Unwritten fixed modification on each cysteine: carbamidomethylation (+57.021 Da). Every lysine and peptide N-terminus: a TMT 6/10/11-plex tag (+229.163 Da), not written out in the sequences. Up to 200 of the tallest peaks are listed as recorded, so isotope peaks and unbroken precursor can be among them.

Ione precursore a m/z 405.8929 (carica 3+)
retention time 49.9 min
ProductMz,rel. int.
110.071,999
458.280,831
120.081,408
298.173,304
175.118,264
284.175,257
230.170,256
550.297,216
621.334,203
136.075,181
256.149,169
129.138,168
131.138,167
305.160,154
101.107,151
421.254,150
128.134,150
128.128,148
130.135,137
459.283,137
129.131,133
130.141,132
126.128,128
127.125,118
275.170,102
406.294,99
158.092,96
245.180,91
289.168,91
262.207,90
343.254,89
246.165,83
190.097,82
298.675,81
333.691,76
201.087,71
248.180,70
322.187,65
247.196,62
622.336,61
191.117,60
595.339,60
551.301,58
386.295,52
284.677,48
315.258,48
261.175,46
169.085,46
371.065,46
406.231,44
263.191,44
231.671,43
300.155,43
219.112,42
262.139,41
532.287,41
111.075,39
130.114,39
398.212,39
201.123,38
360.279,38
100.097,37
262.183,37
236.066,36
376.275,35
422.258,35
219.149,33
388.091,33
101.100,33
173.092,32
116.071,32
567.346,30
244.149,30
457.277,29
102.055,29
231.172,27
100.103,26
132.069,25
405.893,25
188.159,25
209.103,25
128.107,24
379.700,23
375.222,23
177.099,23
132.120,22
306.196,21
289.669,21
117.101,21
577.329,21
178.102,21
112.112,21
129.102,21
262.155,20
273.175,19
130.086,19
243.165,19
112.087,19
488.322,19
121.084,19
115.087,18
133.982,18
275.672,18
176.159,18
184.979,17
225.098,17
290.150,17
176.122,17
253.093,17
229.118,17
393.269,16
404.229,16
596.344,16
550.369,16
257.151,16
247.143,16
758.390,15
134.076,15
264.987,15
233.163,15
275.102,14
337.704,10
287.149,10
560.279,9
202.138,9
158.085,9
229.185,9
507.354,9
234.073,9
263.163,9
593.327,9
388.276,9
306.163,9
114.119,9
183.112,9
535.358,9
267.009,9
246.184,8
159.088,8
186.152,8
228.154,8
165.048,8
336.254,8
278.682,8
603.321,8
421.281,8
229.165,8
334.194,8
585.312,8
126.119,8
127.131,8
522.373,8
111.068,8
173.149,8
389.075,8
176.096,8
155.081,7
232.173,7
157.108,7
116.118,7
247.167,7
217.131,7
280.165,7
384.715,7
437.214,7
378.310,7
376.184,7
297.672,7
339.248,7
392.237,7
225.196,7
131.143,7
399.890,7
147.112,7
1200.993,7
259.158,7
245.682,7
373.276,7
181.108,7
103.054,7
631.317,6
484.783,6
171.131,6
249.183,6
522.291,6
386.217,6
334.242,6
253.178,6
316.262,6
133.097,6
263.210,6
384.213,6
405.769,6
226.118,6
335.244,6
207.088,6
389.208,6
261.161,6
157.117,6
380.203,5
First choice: LDHAEVFR 0.99
Modifications: only the fixed ones; Error: -3.4 ppm; Intensity explained: 67%; Cleavages seen: 7 of 7; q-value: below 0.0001; From protein: Myotubularin-related protein 5 (Sbf1, Q6ZPE2); Organism: Mus musculus; Precursor neutral mass: 1214.657 Da
Peak identities: 102.055 -> E immonium, 110.071 -> H immonium, 111.075 -> H immonium isotope, 112.087 -> R-NH3 immonium, 120.081 -> F immonium, 121.084 -> F immonium isotope, 126.119 -> reporter ion, 126.128 -> reporter ion, 127.125 -> reporter ion, 127.131 -> reporter ion, 128.128 -> reporter ion, 128.134 -> reporter ion, 129.131 -> reporter ion, 129.138 -> reporter ion, 130.135 -> reporter ion, 130.141 -> reporter ion, 131.138 -> reporter ion, 131.143 -> reporter ion, 157.108 -> y1-H2O, 158.092 -> y1-NH3, 173.092 -> internal-AE-CO, 175.118 -> y1, 176.122 -> y1 isotope, 181.108 -> internal-HA-CO, 201.087 -> internal-AE, 201.123 -> internal-EV-CO, 209.103 -> internal-HA, 219.149 -> internal-VF-CO, 225.098 -> internal-DH-CO, 229.118 -> internal-EV, 230.170 -> whole tag, 231.172 -> whole tag isotope, 232.173 -> whole tag 2nd isotope, 247.143 -> internal-VF, 253.093 -> internal-DH, 289.168 -> b3-H2O(2+), 289.669 -> b3-H2O(2+) isotope, 298.173 -> b3(2+), 298.675 -> b3(2+) isotope, 300.155 -> internal-AEV, 305.160 -> y2-NH3, 306.163 -> y2-NH3 isotope, 315.258 -> a1, 316.262 -> a1 isotope, 322.187 -> y2, 333.691 -> b4(2+), 334.194 -> b4(2+) isotope, 343.254 -> b1, 376.184 -> internal-EVF, 379.700 -> y6(2+), 380.203 -> y6(2+) isotope, 389.208 -> b5-H2O(2+), 398.212 -> b5(2+), 399.890 -> prec-H2O(3+), 404.229 -> y3-NH3, 405.893 -> prec(3+), 421.254 -> y3, 422.258 -> y3 isotope, 437.214 -> y7(2+), 458.280 -> b2, 459.283 -> b2 isotope, 532.287 -> y4-H2O, 550.297 -> y4, 551.301 -> y4 isotope, 567.346 -> a3, 577.329 -> b3-H2O, 595.339 -> b3, 596.344 -> b3 isotope, 603.321 -> y5-H2O, 621.334 -> y5, 622.336 -> y5 isotope, 758.390 -> y6

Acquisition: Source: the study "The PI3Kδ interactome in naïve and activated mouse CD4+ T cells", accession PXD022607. Origin (species): Mus musculus. Experimental condition: material: CD4+ T cell blasts; extract: streptavidin affinity purification; mixed: p110δ-AviTag vs control pull-down, unstimulated vs TCR-stimulated. Cleavage enzyme: trypsin. The measurements used Q Exactive Plus as the mass spectrometer and HCD for fragmentation.